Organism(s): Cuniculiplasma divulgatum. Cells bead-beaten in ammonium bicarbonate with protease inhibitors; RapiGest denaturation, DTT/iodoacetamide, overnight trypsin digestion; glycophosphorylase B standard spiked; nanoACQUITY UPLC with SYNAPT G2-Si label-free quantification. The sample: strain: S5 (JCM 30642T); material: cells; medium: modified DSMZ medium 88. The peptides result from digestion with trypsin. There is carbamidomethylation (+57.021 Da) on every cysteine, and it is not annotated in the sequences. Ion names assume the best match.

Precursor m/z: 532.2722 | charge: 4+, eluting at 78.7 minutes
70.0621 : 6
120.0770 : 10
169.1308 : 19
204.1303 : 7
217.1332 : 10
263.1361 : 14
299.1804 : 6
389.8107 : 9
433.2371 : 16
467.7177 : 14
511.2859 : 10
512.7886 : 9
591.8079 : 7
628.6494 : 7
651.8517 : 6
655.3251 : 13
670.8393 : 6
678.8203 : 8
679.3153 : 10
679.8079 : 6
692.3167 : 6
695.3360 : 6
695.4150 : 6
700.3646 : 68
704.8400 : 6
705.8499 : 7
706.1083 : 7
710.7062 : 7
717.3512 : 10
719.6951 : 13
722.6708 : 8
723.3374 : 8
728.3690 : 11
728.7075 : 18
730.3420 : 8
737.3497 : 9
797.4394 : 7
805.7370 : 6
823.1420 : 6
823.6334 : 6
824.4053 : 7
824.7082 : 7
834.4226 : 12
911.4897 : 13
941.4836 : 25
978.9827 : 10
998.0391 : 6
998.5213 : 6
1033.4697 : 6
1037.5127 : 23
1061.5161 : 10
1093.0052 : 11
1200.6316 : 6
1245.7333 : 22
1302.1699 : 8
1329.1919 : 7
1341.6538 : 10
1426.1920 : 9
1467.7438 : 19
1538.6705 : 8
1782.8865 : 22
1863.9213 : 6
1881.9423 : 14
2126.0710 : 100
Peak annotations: no ion series assigned
Assignment: unknown
Precursor neutral mass: 2125.060 Da